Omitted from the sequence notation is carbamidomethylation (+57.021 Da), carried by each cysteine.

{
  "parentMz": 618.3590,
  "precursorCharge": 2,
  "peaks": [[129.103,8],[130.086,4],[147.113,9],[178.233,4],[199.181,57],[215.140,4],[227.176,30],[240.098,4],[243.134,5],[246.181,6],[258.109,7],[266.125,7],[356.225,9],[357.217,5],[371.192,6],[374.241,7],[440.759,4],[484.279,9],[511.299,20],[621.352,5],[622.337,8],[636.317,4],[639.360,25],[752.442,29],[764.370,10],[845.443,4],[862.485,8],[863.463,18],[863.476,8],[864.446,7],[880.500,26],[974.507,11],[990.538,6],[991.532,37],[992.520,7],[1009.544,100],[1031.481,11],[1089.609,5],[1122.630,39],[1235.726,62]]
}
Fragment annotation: y1 +K = 147.11 | y2 +V = 246.18 | y3 +Q = 374.24 | y4 +H = 511.30 | y5 +Q = 639.36 | y6 +I = 752.44 | y7 +Q = 880.50 | y7(2+) = 440.76 | y8 +E = 1009.54 | y9 +L = 1122.63 | b2 +LL = 227.18 | b4 +EQ = 484.28 | b7 +IQH = 862.49 | b8 +Q = 990.54 | b9 +V = 1089.61 | y1-18 = 129.10 | y1-17 = 130.09 | y3-17 = 357.22 | y5-17 = 622.34 | y7-17 = 863.48 | y8-18 = 991.53 | y8-17 = 992.52 | b7-17 = 845.44 | a2 = 199.18 | int. LE-28 = 215.14 | int. EQ-18 = 240.10 | int. LE = 243.13 | int. EQ = 258.11 | int. QH = 266.13 | int. LEQ = 371.19
Leading candidate: LLEQIQHQVK
Reliability: uncertain
Alternatives: ILEQIQHQVK (uncertain)
Neutral mass: 1234.703 Da

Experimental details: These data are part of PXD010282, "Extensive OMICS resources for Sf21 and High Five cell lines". The study's record names Spodoptera frugiperda and Trichoplusia ni. Proteins were subjected to digestion with trypsin. Multiply charged fragments may be listed at their singly charged m/z, since the data were charge-deconvoluted.